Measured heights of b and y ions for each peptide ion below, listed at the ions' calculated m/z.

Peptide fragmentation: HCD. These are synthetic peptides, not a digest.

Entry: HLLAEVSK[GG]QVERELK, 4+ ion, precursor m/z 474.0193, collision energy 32
147.113 26 y1
251.150 44 b2
260.197 23 y2
337.695 2 y5(2+)
364.234 25 b3
387.229 3 y6(2+)
389.239 3 y3
410.898 4 y9(3+)
435.271 56 b4
443.921 6 y10(3+)
451.259 13 y7(2+)
545.341 6 y4
564.314 86 b5
572.328 23 y8(2+)
615.844 100 y9(2+)
663.382 13 b6
665.378 24 y10(2+)
674.383 8 y5
729.899 11 y11(2+)
750.414 3 b7
765.418 8 y12(2+)
773.452 11 y6
817.436 8 b13(2+)
901.510 17 y7

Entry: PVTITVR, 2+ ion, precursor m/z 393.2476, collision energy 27
175.119 5 y1
197.128 19 b2
298.176 6 b3
375.235 7 y3
488.319 10 y4
589.367 100 y5
688.435 30 y6

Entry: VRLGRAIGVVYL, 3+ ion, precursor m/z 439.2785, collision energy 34
132.102 48 y1
256.177 3 b2
291.695 3 b5(2+)
295.165 21 y2
327.214 2 b6(2+)
383.756 1 b7(2+)
412.267 29 b8(2+)
461.801 100 b9(2+)
511.335 90 b10(2+)
592.867 15 b11(2+)
823.526 2 b8
922.594 6 b9
1021.663 3 b10